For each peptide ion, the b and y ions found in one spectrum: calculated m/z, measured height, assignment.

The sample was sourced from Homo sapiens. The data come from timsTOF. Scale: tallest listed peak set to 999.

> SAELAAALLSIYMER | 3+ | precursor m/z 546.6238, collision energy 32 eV
288.119	360	b3
401.203	999	b4
435.202	213	y3
472.240	325	b5
543.277	304	b6
598.265	700	y4
614.314	370	b7
711.349	228	y5
727.398	411	b8
798.381	320	y6
840.483	370	b9
911.466	142	y7
1024.550	487	y8
1166.624	304	y10

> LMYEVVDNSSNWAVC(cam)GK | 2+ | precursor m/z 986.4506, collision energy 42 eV
364.165	696	y3
408.195	343	b3
463.233	725	y4
534.270	744	y5
537.238	529	b4
636.306	930	b5
720.350	979	y6
735.375	421	b6
850.401	999	b7
921.425	568	y8
1008.457	803	y9
1122.500	558	y10
1336.595	382	y12
1435.663	676	y13
1564.706	323	y14

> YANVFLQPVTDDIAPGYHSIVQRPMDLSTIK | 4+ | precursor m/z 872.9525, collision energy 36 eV
235.108	548	b2
349.151	625	b3
448.219	154	b4
561.361	256	y5
595.287	620	b5
676.388	143	y6
700.900	384	y12++
708.372	507	b6
744.416	471	y13++
836.430	205	b7
904.481	205	y8
971.514	620	y17++
1007.033	610	y18++
1063.575	440	y19++
1101.547	266	b20++
1121.089	415	y20++
1133.599	277	b10
1151.081	430	b21++
1188.641	451	y10
1229.126	999	y22++
1327.186	251	y24++

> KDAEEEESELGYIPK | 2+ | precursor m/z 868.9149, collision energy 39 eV
244.166	972	y2
357.250	999	y3
573.251	546	b5
690.419	853	y6
702.294	693	b6
831.337	373	b7
906.493	466	y8
1164.578	826	y10
1422.663	413	y12
1493.664	879	b13

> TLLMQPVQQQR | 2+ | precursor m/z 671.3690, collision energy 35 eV
215.139	351	b2
303.178	468	y2
328.223	387	b3
431.236	261	y3
459.264	405	b4
559.295	329	y4
587.322	261	b5
658.363	324	y5
755.416	999	y6
783.443	419	b7
883.474	351	y7
911.502	342	b8
1014.515	382	y8
1127.599	450	y9

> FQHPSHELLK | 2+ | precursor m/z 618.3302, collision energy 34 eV
260.197	218	y2
276.134	133	b2
373.281	810	y3
413.193	455	b3
502.324	306	y4
510.246	362	b4
597.278	141	b5
639.382	169	y5
726.414	330	y6
823.467	999	y7
863.379	338	b7
960.526	270	y8
976.464	169	b8
1089.548	294	b9

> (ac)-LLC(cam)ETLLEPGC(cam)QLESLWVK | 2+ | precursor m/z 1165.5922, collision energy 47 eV
246.181	993	y2
429.217	999	b3
432.261	751	y3
545.345	627	y4
558.259	385	b4
659.307	450	b5
761.419	457	y6
772.391	640	b6
885.475	450	b7
1014.518	313	b8
1111.570	405	b9
1168.592	327	b10
1219.614	255	y10
1316.667	529	y11
1328.622	575	b11
1445.709	359	y12

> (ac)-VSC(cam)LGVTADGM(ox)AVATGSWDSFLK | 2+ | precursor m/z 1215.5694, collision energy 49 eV
494.297	530	y4
609.324	601	y5
795.404	652	y6
882.436	652	y7
939.457	571	y8
1040.505	336	y9
1111.542	764	y10
1149.491	398	b11
1210.610	316	y11
1220.529	571	b12
1281.647	571	y12
1319.597	489	b13
1390.634	999	b14
1491.682	550	b15

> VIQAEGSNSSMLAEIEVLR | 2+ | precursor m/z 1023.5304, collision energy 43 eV
412.255	689	b4
516.314	509	y4
541.298	509	b5
629.398	589	y5
685.352	440	b7
758.441	420	y6
829.478	500	y7
886.427	370	b9
942.562	290	y8
1073.602	330	y9
1104.499	709	b11
1160.634	250	y10
1217.583	999	b12
1247.666	420	y11
1417.663	519	b14
1530.747	599	b15
1634.805	579	y15

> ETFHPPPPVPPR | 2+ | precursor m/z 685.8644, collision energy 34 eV
231.098	357	b2
369.224	123	y3
515.225	310	b4
565.346	259	y5
612.278	218	b5
662.398	183	y6
759.451	389	y7
806.383	183	b7
856.504	999	y8
903.436	291	b8
993.563	225	y9
1002.504	152	b9
1140.631	231	y10
1196.610	177	b11